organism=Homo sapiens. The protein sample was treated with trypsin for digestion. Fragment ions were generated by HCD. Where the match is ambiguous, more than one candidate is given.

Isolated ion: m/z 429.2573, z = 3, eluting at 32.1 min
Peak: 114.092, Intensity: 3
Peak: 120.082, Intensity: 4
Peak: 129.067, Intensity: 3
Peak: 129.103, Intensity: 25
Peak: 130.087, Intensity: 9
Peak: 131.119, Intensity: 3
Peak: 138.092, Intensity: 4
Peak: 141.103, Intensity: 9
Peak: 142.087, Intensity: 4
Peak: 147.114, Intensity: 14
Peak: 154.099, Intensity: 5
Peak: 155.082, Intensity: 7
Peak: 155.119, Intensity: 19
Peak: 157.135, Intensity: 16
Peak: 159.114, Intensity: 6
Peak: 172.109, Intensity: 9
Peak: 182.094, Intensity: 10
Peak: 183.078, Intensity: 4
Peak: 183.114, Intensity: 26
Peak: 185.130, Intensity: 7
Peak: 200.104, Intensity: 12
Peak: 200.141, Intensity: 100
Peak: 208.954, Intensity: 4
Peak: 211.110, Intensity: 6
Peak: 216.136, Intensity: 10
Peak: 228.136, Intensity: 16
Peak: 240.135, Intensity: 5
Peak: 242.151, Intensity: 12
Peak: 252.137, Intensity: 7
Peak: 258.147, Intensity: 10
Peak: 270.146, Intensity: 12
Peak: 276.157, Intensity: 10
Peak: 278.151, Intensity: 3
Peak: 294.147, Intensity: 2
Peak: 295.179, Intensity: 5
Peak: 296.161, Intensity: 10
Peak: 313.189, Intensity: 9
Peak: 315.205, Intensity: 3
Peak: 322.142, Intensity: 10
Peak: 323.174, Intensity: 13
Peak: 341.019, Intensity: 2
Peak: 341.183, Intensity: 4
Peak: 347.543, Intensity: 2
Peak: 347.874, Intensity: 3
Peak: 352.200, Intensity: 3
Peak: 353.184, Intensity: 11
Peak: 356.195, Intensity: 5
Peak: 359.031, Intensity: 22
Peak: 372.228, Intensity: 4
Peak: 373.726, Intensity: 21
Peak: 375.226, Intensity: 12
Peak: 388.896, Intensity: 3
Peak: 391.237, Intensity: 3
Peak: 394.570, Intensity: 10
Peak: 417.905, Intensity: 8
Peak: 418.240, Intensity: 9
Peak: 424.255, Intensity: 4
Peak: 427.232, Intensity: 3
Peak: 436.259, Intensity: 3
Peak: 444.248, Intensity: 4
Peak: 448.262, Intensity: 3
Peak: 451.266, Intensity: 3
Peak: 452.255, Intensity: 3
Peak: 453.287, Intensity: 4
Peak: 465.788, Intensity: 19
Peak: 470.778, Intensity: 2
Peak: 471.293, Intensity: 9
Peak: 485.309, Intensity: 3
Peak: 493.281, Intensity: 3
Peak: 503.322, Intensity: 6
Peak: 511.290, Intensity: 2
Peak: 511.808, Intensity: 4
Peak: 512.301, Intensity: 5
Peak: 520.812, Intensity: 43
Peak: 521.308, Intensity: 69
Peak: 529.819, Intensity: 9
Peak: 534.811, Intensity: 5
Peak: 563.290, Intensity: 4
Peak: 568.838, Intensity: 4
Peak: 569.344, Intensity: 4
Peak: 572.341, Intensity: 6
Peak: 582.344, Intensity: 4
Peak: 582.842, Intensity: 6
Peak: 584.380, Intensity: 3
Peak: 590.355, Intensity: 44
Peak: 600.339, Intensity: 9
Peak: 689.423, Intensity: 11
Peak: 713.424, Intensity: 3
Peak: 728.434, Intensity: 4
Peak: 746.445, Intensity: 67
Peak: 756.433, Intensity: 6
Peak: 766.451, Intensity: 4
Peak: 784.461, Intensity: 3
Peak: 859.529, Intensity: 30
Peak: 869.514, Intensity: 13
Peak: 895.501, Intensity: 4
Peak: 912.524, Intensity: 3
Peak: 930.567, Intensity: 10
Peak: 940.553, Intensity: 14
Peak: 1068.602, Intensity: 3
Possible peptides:
- NLQALGVSKVEK: very strong
Elemental formula: C56H100N16O18; Calculated mass: 1284.7402 Da; Error: +7.7 ppm; Explained intensity: 62%; Species: Homo sapiens; Observed mass: 1284.750 Da; Stretches of unproven order: N1-L2
Matched peaks: 129.10 -> y(1)-H2O, 130.09 -> y(1)-NH3, 147.11 -> y(1), 157.14 -> int AL-CO, 172.11 -> int QA-CO, 185.13 -> int AL, 200.10 -> int QA, 200.14 -> a(2), 211.11 -> b(2)-NH3, 216.14 -> int SK, 228.14 -> b(2), 242.15 -> int LQ, 258.15 -> y(2)-H2O, 276.16 -> y(2), 313.19 -> int LQA, 315.21 -> int VSK, 356.20 -> b(3), 372.23 -> int GVSK, 373.73 -> y(7)++, 375.23 -> y(3), 427.23 -> b(4), 444.25 -> int SKVE, 465.79 -> y(9)++, 485.31 -> y(4)-H2O, 503.32 -> y(4), 520.81 -> y(10)-H2O++, 521.31 -> y(10)-NH3++, 529.82 -> y(10)++, 572.34 -> y(5)-H2O, 590.36 -> y(5), 689.42 -> y(6), 728.43 -> y(7)-H2O, 746.45 -> y(7), 859.53 -> y(8), 930.57 -> y(9)